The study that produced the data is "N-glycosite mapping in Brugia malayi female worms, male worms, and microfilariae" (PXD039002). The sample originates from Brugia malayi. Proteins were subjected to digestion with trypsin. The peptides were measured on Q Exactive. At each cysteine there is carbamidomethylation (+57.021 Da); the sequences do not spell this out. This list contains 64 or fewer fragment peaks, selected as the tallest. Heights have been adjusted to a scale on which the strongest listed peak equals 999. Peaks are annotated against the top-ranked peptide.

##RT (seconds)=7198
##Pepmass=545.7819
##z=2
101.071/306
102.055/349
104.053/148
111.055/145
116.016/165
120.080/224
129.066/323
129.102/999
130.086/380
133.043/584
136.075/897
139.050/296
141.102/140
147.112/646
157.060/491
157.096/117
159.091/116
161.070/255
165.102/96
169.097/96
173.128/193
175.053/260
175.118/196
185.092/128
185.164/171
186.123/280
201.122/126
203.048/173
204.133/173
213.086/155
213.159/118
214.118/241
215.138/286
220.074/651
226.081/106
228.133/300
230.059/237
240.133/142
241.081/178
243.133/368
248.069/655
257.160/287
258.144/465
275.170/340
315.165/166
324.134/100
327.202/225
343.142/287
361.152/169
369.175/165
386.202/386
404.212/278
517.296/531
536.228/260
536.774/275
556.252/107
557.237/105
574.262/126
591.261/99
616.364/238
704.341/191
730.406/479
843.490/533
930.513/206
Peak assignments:
* 147.112 = y1
* 275.170 = y2
* 404.212 = y3
* 517.296 = y4
* 616.364 = y5
* 730.406 = y6
* 843.490 = y7
* 930.513 = y8
* 248.069 = b2
* 361.152 = b3
* 574.262 = b5
* 129.102 = y1-H2O
* 130.086 = y1-NH3
* 257.160 = y2-H2O
* 258.144 = y2-NH3
* 386.202 = y3-H2O
* 230.059 = b2-H2O
* 343.142 = b3-H2O
* 556.252 = b5-H2O
* 557.237 = b5-NH3
* 133.043 = a1
* 220.074 = a2
* 536.774 = prec-H2O^2
* 173.128 = int SL-CO
* 185.164 = int VL-CO
* 186.123 = int NV-CO
* 201.122 = int SL
* 213.159 = int VL
* 214.118 = int NV
* 215.138 = int LE-CO
* 228.133 = int LN
* 243.133 = int LE
* 315.165 = int SLN
* 327.202 = int LNV
* 101.071 = imm. Q
* 102.055 = imm. E
Shortlist: {"CSLNVLEQK": 0.99}
Modified residues: only the fixed ones
Theoretical neutral mass: 1089.5488 Da
Mass error: +0.4 ppm
Source protein: Prion-like-, putative (Bma-ketn-1, A0A4E9FQM8)
Location: 736-744
Organism: Brugia malayi
Observed mass: 1089.549 Da
Order not shown by the fragments: none